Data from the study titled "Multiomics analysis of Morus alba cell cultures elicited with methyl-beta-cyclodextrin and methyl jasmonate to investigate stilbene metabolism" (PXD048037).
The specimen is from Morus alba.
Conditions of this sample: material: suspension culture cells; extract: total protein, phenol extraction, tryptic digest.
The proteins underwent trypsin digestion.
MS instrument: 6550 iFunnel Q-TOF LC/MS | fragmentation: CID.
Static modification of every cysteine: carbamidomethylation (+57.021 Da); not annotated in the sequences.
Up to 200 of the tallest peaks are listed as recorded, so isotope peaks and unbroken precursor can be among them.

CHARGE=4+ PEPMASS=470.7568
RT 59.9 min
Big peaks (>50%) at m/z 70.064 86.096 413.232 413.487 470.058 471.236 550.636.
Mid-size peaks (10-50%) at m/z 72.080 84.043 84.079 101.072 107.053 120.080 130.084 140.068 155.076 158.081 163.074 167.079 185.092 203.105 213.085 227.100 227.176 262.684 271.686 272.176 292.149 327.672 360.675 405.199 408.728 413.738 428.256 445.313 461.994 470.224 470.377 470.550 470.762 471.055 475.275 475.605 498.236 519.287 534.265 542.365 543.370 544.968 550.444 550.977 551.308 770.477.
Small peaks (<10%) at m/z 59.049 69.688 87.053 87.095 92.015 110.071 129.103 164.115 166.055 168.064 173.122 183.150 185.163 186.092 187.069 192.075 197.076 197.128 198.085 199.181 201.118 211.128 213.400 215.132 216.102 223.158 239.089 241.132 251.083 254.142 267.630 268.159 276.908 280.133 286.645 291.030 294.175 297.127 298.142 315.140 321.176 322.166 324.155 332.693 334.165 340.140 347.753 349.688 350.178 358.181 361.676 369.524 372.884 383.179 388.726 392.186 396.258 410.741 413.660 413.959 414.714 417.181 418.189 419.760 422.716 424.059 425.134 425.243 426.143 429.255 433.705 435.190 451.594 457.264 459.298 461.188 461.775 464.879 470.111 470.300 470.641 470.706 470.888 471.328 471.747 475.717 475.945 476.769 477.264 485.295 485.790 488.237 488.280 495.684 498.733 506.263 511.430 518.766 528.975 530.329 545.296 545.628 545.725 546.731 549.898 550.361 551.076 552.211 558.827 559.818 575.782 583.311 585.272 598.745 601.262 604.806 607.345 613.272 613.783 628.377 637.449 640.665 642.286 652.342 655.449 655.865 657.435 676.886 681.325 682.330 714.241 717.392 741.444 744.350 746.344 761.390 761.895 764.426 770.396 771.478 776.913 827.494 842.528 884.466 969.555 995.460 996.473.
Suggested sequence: ETPEAHVFQADLPGLKK
Certainty: 0.99
Mods: none
Elemental formula: C85H134N22O26
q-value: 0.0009
Precursor neutral mass: 1878.998 Da
Order taken from the database: E1-T2, P3-E4, H6-V7, F8-A10, G14-K17
Labelled peaks:
- 70.064: Imm-P
- 72.080: Imm-V
- 84.043: Imm-E-H2O
- 84.079: Imm-K-NH3
- 86.096: Imm-L/I
- 101.072: Imm-Q
- 110.071: Imm-H
- 120.080: Imm-F
- 129.103: y1-H2O+
- 130.084: y1-NH3+
- 203.105: a2+
- 213.085: b2-H2O+
- 223.158: y4++
- 271.686: y5++
- 298.142: PEA internal
- 372.884: y10+++
- 396.258: PGLK internal
- 413.232: y15++++
- 413.487: y15++++ isotope
- 413.738: y15++++ 2nd isotope
- 445.313: y4+
- 451.594: y12+++
- 475.275: y13+++
- 475.605: y13+++ isotope
- 534.265: PEAHV internal
- 542.365: y5+
- 543.370: y5+ isotope
- 550.636: y15+++
- 558.827: y10++
- 613.272: b11++
- 655.449: y6+
- 676.886: y12++
- 746.344: b7-H2O+
- 770.477: y7+
- 771.478: y7+ isotope